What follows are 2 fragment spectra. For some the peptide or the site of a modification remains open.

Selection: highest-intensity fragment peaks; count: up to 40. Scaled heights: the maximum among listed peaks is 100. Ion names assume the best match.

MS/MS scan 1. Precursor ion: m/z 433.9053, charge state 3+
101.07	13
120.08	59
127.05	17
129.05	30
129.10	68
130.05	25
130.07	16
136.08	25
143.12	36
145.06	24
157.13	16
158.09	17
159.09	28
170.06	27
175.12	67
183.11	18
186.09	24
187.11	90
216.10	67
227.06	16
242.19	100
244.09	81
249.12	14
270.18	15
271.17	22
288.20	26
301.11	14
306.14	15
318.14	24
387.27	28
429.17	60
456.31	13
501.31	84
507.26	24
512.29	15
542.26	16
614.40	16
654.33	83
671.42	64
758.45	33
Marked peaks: 175.12 -> y1 +R, 288.20 -> y2 +L, 387.27 -> y3 +V, 501.31 -> y4 +N, 614.40 -> y5 +L, 671.42 -> y6 +G, 758.45 -> y7 +S, 244.09 -> b2 +(+57.02)-DA, 301.11 -> b3 +G, 429.17 -> b4 +Q, 542.26 -> b5 +I, 158.09 -> y1-NH3, 271.17 -> y2-NH3, 145.06 -> a1, 216.10 -> a2, 186.09 -> int GQ, 101.07 -> Q immonium
Candidate sequences:
* (+57.02)-DAGQISGLNVLR | moderate, 65%
* D(+57.02)AGQISGLNVLR | very weak, 10%

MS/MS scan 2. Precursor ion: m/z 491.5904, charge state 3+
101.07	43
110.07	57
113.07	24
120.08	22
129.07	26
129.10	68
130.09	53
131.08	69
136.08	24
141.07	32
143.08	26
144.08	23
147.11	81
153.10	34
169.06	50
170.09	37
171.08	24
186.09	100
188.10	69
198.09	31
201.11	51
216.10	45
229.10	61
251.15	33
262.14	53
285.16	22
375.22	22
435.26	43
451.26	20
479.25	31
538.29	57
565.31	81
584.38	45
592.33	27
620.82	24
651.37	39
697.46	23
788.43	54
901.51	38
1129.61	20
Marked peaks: 147.11 -> y1 +K, 262.14 -> y2 +D, 375.22 -> y3 +L, 538.29 -> y4 +Y, 651.37 -> y5 +I, 788.43 -> y6 +H, 901.51 -> y7 +I, 451.26 -> y7^2, 1129.61 -> y9 +PM, 565.31 -> y9^2, 216.10 -> b2 +(+57.02)-TG, 129.10 -> y1-H2O, 130.09 -> y1-NH3, 620.82 -> y10-NH3^2, 198.09 -> b2-H2O, 131.08 -> a1, 188.10 -> a2, 186.09 -> int GQ, 201.11 -> int PM-CO, 229.10 -> int PM, 251.15 -> int IH, 479.25 -> int PMIH, 592.33 -> int PMIHI, 101.07 -> Q immonium, 110.07 -> H immonium, 136.08 -> Y immonium
Candidate sequences:
* (+57.02)-TGQPMIHIYLDK | moderate, 70%

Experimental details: Species of origin: Mus musculus. Total protein (1 mg) immunoprecipitated overnight at 4 °C with anti-MeCP2 or IgG, captured on Dynabeads, then analysed by LC-MS/MS on a Q Exactive. Digestion enzyme: trypsin. The experiment used Q Exactive as its mass spectrometer.